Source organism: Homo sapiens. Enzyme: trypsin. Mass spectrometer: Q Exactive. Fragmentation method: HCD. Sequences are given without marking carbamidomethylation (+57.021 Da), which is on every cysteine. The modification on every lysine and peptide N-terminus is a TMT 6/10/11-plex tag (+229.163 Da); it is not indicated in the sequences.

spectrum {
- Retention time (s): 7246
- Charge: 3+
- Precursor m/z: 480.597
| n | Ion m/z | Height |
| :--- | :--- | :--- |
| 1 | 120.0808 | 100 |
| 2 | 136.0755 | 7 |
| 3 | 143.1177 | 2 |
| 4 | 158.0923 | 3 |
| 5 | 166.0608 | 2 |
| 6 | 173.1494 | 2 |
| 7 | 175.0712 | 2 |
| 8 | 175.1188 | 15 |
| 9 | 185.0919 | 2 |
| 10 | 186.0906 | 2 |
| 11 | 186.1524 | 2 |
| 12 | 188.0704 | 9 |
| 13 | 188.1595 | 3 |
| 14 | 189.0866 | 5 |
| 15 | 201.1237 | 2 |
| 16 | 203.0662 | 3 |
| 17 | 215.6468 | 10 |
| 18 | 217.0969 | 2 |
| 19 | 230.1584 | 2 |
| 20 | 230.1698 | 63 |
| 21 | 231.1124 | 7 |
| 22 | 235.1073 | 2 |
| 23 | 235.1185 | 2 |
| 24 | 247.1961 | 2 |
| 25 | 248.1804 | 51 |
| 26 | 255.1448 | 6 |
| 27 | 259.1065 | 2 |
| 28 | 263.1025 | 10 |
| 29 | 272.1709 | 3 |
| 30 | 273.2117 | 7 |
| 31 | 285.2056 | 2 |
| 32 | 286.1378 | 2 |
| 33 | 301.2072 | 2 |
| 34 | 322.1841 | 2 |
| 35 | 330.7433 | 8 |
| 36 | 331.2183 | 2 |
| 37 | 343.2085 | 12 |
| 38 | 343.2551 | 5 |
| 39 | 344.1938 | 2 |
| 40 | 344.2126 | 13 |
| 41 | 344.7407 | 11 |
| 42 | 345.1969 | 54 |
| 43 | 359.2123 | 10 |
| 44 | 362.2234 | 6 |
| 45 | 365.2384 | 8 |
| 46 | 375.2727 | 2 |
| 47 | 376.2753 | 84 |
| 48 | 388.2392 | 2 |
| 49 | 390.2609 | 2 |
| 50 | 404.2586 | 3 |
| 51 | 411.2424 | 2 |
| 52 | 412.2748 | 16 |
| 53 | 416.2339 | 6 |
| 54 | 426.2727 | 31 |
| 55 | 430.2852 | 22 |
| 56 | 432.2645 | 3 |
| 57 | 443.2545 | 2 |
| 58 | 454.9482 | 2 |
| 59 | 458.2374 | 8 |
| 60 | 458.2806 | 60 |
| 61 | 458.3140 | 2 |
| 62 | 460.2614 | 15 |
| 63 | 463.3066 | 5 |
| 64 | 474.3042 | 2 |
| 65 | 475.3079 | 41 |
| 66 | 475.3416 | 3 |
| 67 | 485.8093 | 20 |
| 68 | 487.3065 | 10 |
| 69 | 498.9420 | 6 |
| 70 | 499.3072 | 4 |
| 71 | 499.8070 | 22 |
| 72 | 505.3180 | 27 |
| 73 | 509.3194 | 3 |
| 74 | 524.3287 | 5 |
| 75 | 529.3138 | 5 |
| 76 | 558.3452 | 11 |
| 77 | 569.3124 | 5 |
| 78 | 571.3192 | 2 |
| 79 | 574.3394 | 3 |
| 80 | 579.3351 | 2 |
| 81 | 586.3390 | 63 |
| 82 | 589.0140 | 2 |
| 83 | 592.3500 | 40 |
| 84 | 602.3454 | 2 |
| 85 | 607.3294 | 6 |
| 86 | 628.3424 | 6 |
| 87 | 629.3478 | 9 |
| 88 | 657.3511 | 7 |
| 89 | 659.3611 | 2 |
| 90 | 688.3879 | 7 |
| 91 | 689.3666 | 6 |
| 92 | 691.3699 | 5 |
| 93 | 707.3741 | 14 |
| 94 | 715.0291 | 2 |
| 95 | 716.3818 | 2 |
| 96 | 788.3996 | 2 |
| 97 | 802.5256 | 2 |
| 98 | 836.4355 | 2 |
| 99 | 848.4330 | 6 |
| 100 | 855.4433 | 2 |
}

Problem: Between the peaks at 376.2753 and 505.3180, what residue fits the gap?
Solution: The distance between the peaks is 129.0427, which fits the residue mass of glutamate (E), 129.0426.

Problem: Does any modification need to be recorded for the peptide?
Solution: No modifications to list.

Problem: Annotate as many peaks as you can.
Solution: y1 at 376.28; y2 at 505.32; y3 at 592.35; y4 at 707.37; b1 at 345.20; b2 at 458.28; b3 at 586.34; b5 at 848.43; y2-H2O at 487.31; y3-H2O at 574.34; y4-H2O at 689.37; y5-H2O at 836.44; b3-NH3 at 569.31; b4-NH3 at 716.38; a2 at 430.29; a3 at 558.35; int DS-CO at 175.07; int DS at 203.07; int FD-CO at 235.11; int FD at 263.10; Imm-F at 120.08; intact tag at 230.17

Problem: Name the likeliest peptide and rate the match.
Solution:
1. DIQFDSEK [very strong, 99%]

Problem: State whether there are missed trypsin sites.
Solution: None were missed.

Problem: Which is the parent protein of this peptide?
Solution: Polyunsaturated fatty acid 5-lipoxygenase (ALOX5, P09917), residues 167 to 174.

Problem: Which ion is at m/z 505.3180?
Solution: The m/z 505.3180 peak is y2, meaning the last 2 residues (EK), charge 1+.